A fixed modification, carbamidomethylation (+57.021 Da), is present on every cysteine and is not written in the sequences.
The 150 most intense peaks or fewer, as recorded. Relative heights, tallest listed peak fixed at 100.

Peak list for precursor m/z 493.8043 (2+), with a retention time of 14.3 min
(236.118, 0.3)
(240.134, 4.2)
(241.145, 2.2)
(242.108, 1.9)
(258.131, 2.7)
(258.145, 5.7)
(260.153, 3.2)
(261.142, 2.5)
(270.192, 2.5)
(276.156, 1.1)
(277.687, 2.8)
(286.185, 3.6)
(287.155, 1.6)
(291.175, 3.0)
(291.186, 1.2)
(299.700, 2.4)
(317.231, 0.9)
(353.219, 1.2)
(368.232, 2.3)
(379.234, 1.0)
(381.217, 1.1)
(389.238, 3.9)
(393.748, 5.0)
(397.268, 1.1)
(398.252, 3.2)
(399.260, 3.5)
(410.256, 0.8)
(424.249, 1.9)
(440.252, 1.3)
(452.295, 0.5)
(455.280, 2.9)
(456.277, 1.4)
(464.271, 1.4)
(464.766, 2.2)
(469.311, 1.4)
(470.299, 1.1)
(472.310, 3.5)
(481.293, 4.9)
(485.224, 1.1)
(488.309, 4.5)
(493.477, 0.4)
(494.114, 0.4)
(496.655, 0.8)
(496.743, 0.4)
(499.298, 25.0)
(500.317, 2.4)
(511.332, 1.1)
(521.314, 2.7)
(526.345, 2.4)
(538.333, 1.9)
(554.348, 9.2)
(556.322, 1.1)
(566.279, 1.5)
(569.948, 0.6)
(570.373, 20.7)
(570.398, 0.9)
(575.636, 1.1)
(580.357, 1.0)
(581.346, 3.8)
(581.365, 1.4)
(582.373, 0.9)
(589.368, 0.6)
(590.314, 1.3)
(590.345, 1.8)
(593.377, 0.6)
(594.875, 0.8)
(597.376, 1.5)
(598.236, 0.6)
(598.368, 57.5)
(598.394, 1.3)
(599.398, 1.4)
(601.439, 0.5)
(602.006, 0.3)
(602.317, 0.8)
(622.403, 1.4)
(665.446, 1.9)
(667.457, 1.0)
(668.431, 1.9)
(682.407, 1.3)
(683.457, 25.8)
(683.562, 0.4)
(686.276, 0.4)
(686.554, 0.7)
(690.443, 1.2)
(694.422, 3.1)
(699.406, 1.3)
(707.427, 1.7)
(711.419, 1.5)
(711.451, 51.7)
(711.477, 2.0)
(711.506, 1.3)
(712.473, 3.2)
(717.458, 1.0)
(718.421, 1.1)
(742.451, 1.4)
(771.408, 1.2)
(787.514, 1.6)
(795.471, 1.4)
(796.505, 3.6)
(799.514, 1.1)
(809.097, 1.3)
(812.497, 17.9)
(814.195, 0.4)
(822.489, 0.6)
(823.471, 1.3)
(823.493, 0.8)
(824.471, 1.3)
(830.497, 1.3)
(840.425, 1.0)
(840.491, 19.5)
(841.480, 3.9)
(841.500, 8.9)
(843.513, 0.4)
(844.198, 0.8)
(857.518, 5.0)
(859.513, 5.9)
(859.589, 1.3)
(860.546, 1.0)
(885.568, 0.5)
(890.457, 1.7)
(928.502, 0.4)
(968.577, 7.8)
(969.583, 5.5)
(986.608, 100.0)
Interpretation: RLQTVIEK
Assignment confidence: firm, 99%
Calculated monoisotopic mass: 985.5920 Da; Intensity explained: 50%; Cleavages seen: 7 of 7; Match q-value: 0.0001; From protein: ATP-dependent protease ATPase subunit HslU (hslU, Q57AH9); Residues whose order the peaks leave open: none
Marked peaks: 241.145 -> b_4-H2O++, 258.145 -> y_2-H2O+, 270.192 -> b_2+, 276.156 -> y_2+, 291.175 -> b_5-NH3++, 389.238 -> y_3+, 398.252 -> b_3+, 470.299 -> y_4-H2O+, 481.293 -> b_4-H2O+, 488.309 -> y_4+, 499.298 -> b_4+, 570.373 -> a_5+, 580.357 -> b_5-H2O+, 581.346 -> b_5-NH3+, 598.368 -> b_5+, 683.457 -> a_6+, 694.422 -> b_6-NH3+, 699.406 -> y_6-H2O+, 711.451 -> b_6+, 812.497 -> y_7-H2O+, 822.489 -> b_7-H2O+, 823.471 -> b_7-NH3+, 824.471 -> b_7-NH3+ M+1, 830.497 -> y_7+, 840.491 -> b_7+, 841.500 -> b_7+ M+1

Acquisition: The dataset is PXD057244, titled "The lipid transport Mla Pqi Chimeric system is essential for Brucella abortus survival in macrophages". The sample material stems from Brucella abortus. Recorded for this sample: material: cell lysate; extract: Strep-tag affinity pull-down of MpcA (MagStrep XT beads). The protein sample was treated with trypsin for digestion. Instrument: timsTOF Pro.